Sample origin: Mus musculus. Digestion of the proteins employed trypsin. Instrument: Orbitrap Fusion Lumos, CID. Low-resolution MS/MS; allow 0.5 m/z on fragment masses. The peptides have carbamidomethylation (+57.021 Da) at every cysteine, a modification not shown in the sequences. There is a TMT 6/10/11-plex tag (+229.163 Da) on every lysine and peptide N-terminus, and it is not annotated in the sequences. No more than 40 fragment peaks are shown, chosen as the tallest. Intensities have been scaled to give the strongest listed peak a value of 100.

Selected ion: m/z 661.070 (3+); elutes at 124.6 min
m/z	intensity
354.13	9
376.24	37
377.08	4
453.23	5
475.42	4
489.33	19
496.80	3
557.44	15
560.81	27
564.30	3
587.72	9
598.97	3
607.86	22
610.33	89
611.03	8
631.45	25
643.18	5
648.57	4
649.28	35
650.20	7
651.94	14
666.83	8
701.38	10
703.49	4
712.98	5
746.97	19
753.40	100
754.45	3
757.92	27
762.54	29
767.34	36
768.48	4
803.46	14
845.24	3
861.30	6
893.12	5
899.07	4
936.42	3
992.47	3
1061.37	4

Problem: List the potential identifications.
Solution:
1. EVVPLPQQVLCLK (0.99)

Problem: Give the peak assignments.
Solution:
* 376.24 = y1
* 377.08 = y1 isotope
* 489.33 = y2
* 496.80 = b7 2+
* 557.44 = b3
* 560.81 = b8 2+
* 607.86 = y8 2+
* 610.33 = b9 2+
* 631.45 = y3-H2O
* 649.28 = y3
* 650.20 = y3 isotope
* 666.83 = b10 2+
* 712.98 = y10 2+
* 746.97 = b11 2+
* 762.54 = y4 or y11 2+
* 767.34 = b5
* 768.48 = b5 isotope
* 803.46 = b12 2+
* 992.47 = b7

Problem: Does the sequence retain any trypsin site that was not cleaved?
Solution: No missed sites.

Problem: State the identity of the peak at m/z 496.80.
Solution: m/z 496.80, ion b7 2+, the first 7 residues (EVVPLPQ), charge 2+.

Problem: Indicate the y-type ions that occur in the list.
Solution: y1, y2, y3, y8 and y10.

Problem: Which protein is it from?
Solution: HECT-type E3 ubiquitin transferase (Herc1, E9PZP8), residues 46 to 58.